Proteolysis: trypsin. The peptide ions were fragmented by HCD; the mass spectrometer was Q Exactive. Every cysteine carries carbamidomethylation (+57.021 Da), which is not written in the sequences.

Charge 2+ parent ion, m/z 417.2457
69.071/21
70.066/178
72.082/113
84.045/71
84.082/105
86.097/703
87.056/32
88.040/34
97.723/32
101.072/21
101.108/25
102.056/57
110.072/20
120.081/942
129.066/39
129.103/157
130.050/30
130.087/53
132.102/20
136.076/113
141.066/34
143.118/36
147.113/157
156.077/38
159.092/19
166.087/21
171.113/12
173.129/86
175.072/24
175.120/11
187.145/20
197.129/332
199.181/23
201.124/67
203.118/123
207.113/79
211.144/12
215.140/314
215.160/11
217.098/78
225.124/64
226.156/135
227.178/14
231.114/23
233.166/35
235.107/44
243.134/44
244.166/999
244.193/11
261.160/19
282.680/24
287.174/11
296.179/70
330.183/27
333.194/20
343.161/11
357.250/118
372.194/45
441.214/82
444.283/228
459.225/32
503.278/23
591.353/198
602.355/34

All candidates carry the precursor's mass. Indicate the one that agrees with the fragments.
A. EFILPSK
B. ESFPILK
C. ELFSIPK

Candidate C. b and y ions that find a matching peak: 3 for A, 1 for B and 7 for C.

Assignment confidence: firm
Interpreted peaks:
244.166,y2
120.081,imm(F)
86.097,imm(L/I)
215.140,a2
444.283,y4
591.353,y5
70.066,imm(P)
147.113,y1
129.103,y1-H2O
226.156,y2-H2O
357.250,y3
84.082,imm(K-NH3)
173.129,int(SI-CO)
207.113,int(FS-CO)
217.098,int(FS-H2O)
84.045,imm(E-H2O)
296.179,y5(2+)
201.124,int(SI)
225.124,b2-H2O
102.056,a1
130.087,y1-NH3
372.194,b3-H2O
235.107,int(FS)
243.134,b2
233.166,int(LF-CO)
459.225,b4-H2O
101.108,imm(K)
261.160,int(LF)
211.144,int(IP)
287.174,y5-H2O(2+)